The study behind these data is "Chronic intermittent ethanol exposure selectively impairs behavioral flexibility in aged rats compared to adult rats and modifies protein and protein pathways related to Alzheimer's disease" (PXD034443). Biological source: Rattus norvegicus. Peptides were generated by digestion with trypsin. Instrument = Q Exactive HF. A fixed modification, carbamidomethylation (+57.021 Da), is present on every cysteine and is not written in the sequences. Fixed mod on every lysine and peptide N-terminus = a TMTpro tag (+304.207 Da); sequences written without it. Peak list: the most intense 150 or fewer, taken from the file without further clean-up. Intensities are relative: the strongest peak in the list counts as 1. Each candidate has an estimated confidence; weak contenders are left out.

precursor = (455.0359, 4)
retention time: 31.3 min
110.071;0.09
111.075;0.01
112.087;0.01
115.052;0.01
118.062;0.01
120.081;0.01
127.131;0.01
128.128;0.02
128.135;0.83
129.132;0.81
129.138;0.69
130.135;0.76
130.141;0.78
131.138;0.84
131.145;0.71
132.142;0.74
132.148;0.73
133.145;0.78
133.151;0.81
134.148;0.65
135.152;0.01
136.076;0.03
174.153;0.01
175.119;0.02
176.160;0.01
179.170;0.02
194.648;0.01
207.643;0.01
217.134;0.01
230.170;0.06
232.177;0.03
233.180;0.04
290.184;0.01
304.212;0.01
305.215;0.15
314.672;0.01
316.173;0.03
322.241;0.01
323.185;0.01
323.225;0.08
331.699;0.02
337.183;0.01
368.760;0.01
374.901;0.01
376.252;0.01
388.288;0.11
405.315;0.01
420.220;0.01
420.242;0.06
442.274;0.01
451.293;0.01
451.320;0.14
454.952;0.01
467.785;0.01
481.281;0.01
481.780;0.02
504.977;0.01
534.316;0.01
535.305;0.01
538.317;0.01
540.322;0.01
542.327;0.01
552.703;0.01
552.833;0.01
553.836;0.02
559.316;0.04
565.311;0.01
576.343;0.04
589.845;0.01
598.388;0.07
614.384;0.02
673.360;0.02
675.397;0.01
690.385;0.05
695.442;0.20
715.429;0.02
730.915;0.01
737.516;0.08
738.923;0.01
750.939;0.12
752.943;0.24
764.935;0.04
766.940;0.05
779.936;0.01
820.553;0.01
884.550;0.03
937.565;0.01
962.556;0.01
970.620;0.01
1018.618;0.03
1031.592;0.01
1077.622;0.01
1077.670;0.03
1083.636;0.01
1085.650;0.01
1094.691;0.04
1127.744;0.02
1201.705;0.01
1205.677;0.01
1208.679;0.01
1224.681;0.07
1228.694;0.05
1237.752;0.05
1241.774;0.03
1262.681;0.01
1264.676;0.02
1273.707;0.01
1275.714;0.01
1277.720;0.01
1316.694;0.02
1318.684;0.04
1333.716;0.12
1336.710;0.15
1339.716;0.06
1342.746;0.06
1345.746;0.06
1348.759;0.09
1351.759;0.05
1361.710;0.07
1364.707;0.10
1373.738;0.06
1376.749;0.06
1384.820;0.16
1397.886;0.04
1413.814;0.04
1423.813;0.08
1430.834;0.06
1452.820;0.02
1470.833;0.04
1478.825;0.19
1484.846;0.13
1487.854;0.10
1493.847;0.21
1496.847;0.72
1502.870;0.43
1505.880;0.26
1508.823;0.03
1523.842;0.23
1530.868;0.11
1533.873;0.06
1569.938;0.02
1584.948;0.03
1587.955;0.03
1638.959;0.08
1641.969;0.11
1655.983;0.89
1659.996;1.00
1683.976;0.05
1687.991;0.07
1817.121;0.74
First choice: DRNKPFK - 0.90
Elemental formula: C64[13C]21H140N16[15N]6O20
Calculated mass: 1816.1141 Da
Precursor error: +0.2 ppm
Matched intensity: 57%
Precursor neutral mass: 1816.114 Da
Peak labels: 131.138 (tag reporter); 128.135 (tag reporter); 129.132 (tag reporter); 133.151 (tag reporter); 130.141 (tag reporter); 133.145 (tag reporter); 130.135 (tag reporter); 1817.121 (prec); 132.142 (tag reporter); 132.148 (tag reporter); 131.145 (tag reporter); 129.138 (tag reporter); 134.148 (tag reporter); 695.442 (y3); 305.215 (whole tag); 451.320 (y1); 598.388 (y2); 420.242 (b1); 690.385 (b3); 559.316 (b2-NH3); 576.343 (b2); 1397.886 (y6); 128.128 (tag reporter); 1127.744 (y4); 673.360 (b3-NH3); 120.081 (F immonium); 127.131 (tag reporter); 337.183 (b3-NH3(2+)); 135.152 (tag reporter); 112.087 (R-NH3 immonium); 675.397 (b6-NH3(2+)); 374.901 (b4(3+))